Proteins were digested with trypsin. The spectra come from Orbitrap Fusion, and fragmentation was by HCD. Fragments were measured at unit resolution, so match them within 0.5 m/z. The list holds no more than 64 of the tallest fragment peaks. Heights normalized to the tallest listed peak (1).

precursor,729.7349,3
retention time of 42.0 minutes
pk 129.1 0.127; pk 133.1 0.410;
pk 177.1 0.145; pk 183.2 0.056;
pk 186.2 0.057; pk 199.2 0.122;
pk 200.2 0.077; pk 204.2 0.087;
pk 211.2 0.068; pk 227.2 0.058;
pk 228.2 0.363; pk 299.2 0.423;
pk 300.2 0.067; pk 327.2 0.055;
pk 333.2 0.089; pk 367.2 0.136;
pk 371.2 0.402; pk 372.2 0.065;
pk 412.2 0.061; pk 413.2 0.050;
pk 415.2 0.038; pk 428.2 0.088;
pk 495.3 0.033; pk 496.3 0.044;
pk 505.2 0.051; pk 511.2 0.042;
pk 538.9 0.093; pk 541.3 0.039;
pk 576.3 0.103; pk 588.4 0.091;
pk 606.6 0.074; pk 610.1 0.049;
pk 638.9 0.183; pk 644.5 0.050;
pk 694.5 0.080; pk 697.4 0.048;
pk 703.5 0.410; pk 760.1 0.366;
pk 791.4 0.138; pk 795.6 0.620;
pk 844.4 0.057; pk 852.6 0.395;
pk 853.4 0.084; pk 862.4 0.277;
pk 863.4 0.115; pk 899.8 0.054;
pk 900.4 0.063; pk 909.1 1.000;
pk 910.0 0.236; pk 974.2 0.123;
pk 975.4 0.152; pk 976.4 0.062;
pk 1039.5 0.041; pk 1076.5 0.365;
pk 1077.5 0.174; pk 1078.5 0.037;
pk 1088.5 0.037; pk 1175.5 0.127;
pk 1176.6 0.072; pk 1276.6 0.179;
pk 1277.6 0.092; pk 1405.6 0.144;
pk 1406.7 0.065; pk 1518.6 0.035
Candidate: AEK(me3)INALETVTIASKAGDEGK
Estimated probability: 85%
Competing matches: none found
PTMs: trimethylation on K3 | Theoretical neutral mass: 2186.1794 Da | Backbone bonds with an ion: 15 of 20 | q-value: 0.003 | Order not shown by the fragments: A1-K3, S14-K15, G17-D18, G20-K21
Matched peaks: 909.1: y18^2, 795.6: y16^2, 703.5: y14^2, 371.2: b3, 852.6: y17^2, 760.1: y15^2, 1076.5: y11, 862.4: y9, 638.9: y13^2, 1276.6: y13, 1077.5: y11 13C, 975.4: y10, 177.1: b3-18^2, 1405.6: y14, 791.4: y8, 1175.5: y12, 129.1: y1-18, 863.4: y9 13C, 576.3: y6, 538.9: y11^2, 1277.6: y13 13C, 588.4: y12^2, 333.2: y3, 204.2: y2, 694.5: y14-18^2, 1176.6: y12 13C, 1406.7: y14 13C, 372.2: b3 13C, 976.4: y10 13C, 844.4: y9-18, 505.2: y5, 1518.6: y15